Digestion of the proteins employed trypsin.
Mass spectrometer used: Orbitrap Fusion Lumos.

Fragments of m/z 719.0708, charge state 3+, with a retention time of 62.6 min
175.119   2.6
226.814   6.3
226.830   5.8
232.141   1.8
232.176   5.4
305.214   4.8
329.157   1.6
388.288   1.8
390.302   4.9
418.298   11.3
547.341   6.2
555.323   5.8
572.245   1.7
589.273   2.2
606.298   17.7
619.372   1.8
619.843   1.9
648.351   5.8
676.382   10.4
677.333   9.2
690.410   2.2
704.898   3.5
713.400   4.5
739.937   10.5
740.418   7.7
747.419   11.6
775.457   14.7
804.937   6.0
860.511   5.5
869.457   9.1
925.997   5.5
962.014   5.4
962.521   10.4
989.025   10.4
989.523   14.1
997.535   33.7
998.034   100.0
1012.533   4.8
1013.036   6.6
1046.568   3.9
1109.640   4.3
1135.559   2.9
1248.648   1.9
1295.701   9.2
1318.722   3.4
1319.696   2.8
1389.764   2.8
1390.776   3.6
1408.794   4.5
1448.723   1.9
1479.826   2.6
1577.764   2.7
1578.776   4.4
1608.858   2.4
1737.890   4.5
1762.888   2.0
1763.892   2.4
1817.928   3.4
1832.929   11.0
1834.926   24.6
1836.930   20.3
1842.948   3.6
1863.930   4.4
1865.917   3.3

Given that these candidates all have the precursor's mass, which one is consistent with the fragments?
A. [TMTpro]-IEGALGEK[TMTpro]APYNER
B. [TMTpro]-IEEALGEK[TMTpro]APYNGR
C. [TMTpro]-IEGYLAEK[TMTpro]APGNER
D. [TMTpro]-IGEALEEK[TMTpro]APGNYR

Select B ([TMTpro]-IEEALGEK[TMTpro]APYNGR). The b and y ion matches total 7 for A, 25 for B, 7 for C and 12 for D.

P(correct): 0.99
Marked peaks: y1 = 175.119, y2 = 232.141, intact tag = 305.214, y3-NH3 = 329.157, a1 = 390.302, b1 = 418.298, b2 = 547.341, y7²⁺ = 555.323, y5-NH3 = 589.273, y5 = 606.298, internal GEK[TMTpro] = 619.372, y8²⁺ = 619.843, y9²⁺ = 648.351, b3 = 676.382, y6 = 677.333, internal GEK[TMTpro]A = 690.410, y10²⁺ = 704.898, parent-NH3³⁺ = 713.400, b8²⁺ = 739.937, y11²⁺ = 740.418, b4 = 747.419, b9²⁺ = 775.457, y12²⁺ = 804.937, b5 = 860.511, y13²⁺ = 869.457, b7 = 1046.568, y7 = 1109.640, y9 = 1295.701, y10-H2O = 1390.776, y10 = 1408.794, y11 = 1479.826, y12 = 1608.858, y13 = 1737.890